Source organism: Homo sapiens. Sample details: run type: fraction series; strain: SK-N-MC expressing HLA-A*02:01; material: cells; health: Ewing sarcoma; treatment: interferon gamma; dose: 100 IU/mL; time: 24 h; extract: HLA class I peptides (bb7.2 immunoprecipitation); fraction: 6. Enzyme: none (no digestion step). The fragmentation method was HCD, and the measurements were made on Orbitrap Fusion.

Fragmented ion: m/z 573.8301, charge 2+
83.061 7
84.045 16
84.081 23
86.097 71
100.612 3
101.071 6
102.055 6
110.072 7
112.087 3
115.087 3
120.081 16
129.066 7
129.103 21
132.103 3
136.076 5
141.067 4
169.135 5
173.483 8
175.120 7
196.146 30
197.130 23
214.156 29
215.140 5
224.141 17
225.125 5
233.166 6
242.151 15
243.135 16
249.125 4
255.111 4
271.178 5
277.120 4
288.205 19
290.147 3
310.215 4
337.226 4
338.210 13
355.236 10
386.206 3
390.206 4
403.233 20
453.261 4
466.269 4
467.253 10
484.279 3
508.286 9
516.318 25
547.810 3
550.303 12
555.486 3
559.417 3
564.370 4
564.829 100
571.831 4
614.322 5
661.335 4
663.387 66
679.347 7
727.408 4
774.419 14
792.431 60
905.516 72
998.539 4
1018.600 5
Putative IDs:
1. QLLEFLDRL [almost certain]
PTMs: none; Molecular formula: C53H87N13O15; Calculated mass: 1145.6445 Da; Error: +1.0 ppm; Backbone bonds with an ion: 8 of 8; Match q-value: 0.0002; From protein: Tetratricopeptide repeat protein 5 (TTC5, Q8N0Z6); Organism: Homo sapiens; Residues the ladder does not order: none
Fragment annotation:
83.061 7 ?
84.045 16 imm. E-H2O
84.081 23 ?
86.097 71 imm. L/I
100.612 3 ?
101.071 6 a1+
102.055 6 imm. E
110.072 7 ?
112.087 3 imm. R-NH3
115.087 3 ?
120.081 16 imm. F
129.066 7 ?
129.103 21 ?
132.103 3 y1+
136.076 5 ?
141.067 4 ?
169.135 5 ?
173.483 8 ?
175.120 7 ?
196.146 30 ?
197.130 23 ?
214.156 29 a2+
215.140 5 internal LE-CO
224.141 17 b2-H2O+
225.125 5 b2-NH3+
233.166 6 ?
242.151 15 b2+
243.135 16 internal LE
249.125 4 internal EF-CO
255.111 4 ?
271.178 5 y2-NH3+
277.120 4 internal EF
288.205 19 y2+
290.147 3 ?
310.215 4 ?
337.226 4 b3-H2O+
338.210 13 b3-NH3+
355.236 10 b3+
386.206 3 y3-NH3+
390.206 4 internal LEF
403.233 20 y3+
453.261 4 y7++
466.269 4 b4-H2O+
467.253 10 b4-NH3+
484.279 3 b4+
508.286 9 b8++
516.318 25 y4+
547.810 3 ?
550.303 12 ?
555.486 3 ?
559.417 3 ?
564.370 4 ?
564.829 100 p-H2O++
571.831 4 ?
614.322 5 b5-NH3+
661.335 4 ?
663.387 66 y5+
679.347 7 ?
727.408 4 b6-NH3+
774.419 14 y6-H2O+
792.431 60 y6+
905.516 72 y7+
998.539 4 b8-NH3+
1018.600 5 y8+